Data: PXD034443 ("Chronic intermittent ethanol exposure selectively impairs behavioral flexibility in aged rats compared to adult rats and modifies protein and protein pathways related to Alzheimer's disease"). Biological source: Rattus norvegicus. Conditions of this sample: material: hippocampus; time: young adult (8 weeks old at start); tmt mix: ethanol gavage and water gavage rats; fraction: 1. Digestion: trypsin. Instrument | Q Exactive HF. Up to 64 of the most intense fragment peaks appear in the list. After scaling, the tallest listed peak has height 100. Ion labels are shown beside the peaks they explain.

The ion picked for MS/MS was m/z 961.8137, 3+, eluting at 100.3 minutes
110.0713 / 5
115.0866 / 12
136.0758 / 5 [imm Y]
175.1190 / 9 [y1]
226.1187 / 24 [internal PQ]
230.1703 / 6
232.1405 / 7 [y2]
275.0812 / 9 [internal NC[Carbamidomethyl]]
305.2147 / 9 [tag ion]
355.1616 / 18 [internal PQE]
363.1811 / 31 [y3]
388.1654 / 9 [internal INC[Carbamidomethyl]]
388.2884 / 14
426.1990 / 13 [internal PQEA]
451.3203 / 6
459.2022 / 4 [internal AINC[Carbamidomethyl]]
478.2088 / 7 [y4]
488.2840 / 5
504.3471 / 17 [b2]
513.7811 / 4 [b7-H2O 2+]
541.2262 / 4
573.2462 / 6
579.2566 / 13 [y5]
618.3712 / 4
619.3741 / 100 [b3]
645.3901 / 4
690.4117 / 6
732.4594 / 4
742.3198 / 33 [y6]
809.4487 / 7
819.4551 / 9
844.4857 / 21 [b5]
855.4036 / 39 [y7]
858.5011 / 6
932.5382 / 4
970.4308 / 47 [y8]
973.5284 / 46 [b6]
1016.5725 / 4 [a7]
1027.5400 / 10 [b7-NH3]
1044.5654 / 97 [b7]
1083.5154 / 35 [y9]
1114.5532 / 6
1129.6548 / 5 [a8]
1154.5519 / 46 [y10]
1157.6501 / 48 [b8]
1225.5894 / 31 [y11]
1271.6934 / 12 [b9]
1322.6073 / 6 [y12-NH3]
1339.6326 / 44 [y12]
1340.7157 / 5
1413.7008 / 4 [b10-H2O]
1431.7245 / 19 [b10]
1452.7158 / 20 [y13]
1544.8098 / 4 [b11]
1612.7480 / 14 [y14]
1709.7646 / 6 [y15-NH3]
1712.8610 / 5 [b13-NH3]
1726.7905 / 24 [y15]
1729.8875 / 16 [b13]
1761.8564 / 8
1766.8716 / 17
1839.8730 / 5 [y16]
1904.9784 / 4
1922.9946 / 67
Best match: K[TMTpro]ADPQEAINC[Carbamidomethyl]LNAAIDIYTDMGR - 0.99
PTMs: a TMTpro tag on K1 and carbamidomethylation on C10
Theoretical neutral mass: 2882.4227 Da
Precursor mass error: -1.2 ppm
Matched intensity: 81%
Protein: Beta-soluble NSF attachment protein (Napb, P85969)
Observed mass: 2882.419 Da